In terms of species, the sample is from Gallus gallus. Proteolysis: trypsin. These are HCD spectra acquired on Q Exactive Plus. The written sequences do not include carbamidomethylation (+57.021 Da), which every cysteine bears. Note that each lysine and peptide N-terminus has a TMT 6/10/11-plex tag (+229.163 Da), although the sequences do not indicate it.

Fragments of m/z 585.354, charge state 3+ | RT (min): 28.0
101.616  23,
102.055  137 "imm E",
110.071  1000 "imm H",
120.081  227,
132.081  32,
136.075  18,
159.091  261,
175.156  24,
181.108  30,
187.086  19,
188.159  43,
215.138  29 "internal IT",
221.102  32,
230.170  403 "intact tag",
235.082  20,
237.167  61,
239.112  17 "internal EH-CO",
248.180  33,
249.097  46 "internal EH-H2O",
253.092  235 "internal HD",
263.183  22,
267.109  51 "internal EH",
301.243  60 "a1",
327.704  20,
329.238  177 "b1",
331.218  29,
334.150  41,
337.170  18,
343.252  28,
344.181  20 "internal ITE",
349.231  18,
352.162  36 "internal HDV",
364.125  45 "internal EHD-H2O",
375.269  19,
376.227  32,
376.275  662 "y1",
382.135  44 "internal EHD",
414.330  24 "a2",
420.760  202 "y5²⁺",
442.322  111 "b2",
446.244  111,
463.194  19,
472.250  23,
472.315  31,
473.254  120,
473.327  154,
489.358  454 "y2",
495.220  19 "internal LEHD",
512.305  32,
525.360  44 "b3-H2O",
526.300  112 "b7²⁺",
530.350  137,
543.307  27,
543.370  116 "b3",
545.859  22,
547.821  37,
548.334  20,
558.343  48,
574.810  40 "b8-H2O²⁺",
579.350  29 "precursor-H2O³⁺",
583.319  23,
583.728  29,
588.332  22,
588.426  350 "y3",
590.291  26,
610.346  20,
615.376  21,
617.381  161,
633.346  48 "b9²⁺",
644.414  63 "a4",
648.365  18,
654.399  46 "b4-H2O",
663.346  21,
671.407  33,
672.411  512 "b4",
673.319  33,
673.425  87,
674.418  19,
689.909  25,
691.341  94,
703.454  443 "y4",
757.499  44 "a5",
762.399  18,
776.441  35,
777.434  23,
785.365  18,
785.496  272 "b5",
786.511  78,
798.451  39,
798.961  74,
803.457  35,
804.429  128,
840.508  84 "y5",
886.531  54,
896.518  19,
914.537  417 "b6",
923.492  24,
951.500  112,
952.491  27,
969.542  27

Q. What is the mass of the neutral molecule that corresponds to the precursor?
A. Neutral mass: 1753.040 Da; formula: (m/z − 1.00728) × 3.

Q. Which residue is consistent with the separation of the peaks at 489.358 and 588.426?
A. The spacing of 99.068 matches valine (V), whose residue mass is 99.068.

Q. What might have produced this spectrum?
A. VITELEHDVIK
ID confidence: very strong, 99%
Lower-ranked matches: none

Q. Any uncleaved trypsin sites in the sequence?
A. None were missed.

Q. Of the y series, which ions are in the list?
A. y1, y2, y3, y4 and y5.

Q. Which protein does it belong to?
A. Inhibitor of apoptosis protein (ITA, Q90660), residues 480 to 490 (other genes whose proteins hold it: 1).

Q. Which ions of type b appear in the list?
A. b1, b2, b3, b4, b5, b6, b7 and b9.